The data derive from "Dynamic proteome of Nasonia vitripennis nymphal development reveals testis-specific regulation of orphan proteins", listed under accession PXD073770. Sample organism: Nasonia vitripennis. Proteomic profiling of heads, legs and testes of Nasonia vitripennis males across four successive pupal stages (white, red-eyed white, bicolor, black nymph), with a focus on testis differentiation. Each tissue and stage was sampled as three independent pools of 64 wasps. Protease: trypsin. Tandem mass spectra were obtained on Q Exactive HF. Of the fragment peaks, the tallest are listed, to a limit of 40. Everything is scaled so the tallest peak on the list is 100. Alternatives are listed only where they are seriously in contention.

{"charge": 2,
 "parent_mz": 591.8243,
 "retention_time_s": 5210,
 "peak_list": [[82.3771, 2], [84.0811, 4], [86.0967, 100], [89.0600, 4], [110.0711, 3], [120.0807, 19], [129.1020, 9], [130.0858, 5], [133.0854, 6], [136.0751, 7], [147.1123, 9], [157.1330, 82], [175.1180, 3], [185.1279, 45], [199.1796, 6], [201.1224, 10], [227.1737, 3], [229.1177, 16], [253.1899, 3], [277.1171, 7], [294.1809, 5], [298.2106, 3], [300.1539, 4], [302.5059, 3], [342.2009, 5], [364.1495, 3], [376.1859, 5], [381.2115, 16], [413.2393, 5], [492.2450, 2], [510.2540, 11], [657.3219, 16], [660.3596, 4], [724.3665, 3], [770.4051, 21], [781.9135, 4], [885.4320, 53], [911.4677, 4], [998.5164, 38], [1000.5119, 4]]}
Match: ALIDLFESFK
Probability correct: 99%
Chemical formula: C57H87N11O16 | Calculated monoisotopic mass: 1181.6332 Da | Precursor mass error: +0.7 ppm | Bonds covered: 8 of 9 | From protein: Clathrin heavy chain (100114717, A0A7M7LK07) | Location: 697-706 | Precursor neutral mass: 1181.634 Da
Matched peaks: 147.1123 -> y1 | 294.1809 -> y2 | 381.2115 -> y3 | 510.2540 -> y4 | 657.3219 -> y5 | 770.4051 -> y6 | 885.4320 -> y7 | 998.5164 -> y8 | 185.1279 -> b2 | 298.2106 -> b3 | 413.2393 -> b4 | 129.1020 -> y1-H2O | 130.0858 -> y1-NH3 | 492.2450 -> y4-H2O | 157.1330 -> a2 | 199.1796 -> internal LI-CO | 201.1224 -> internal ID-CO | 227.1737 -> internal LI | 229.1177 -> internal ID | 277.1171 -> internal FE | 342.2009 -> internal LID | 364.1495 -> internal FES | 376.1859 -> internal DLF | 84.0811 -> imm. K-NH3 | 86.0967 -> imm. L/I | 120.0807 -> imm. F